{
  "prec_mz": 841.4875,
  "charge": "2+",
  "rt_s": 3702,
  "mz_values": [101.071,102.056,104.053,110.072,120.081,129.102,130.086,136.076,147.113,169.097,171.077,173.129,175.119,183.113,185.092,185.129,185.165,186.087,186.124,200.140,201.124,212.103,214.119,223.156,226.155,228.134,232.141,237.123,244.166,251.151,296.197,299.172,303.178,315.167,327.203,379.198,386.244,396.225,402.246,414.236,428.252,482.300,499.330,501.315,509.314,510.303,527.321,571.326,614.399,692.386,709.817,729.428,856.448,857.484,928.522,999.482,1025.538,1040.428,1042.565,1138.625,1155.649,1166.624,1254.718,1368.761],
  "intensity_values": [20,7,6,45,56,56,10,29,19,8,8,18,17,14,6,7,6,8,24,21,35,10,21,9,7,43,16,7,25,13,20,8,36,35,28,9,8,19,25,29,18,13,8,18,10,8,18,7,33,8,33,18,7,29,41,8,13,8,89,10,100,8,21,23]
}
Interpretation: ISINVLNAQDIVVAGR (0.99)
Modifications: none | Monoisotopic mass: 1680.9523 Da | Precursor mass error: +4.9 ppm | Backbone bonds with an ion: 14 of 15
Annotation: y1 +R 175.119, y2 +G 232.141, y3 +A 303.178, y4 +V 402.246, y5 +V 501.315, y6 +I 614.399, y7 +D 729.428, y8 +Q 857.484, y9 +A 928.522, y10 +N 1042.565, y11 +L 1155.649, y12 +V 1254.718, y13 +N 1368.761, b2 +IS 201.124, b4 +IN 428.252, b5 +V 527.321, y10-17 1025.538, y11-17 1138.625, b2-18 183.113, b3-18 296.197, b5-18 509.314, a2 173.129, int(NA) 186.087, int(NV-28) 186.124, int(IN-28) 200.140, int(NV) 214.119, int(IN) 228.134, int(LNA) 299.172, int(SIN) 315.167, int(INV) 327.203, int(SINV) 414.236, immonium Q 101.071

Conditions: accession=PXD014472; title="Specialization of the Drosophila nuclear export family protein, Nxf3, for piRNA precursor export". The biological source of the sample is Drosophila melanogaster. Recorded for this sample: strain: w1118; material: ovary; genotype: wild type (control); time: 3-5 days old; treatment: Nxf3 immunoprecipitation; extract: anti-Nxf3 immunoprecipitate, on-bead trypsin digest. Protease used: trypsin. MS2 spectra: HCD, acquired on Q Exactive HF.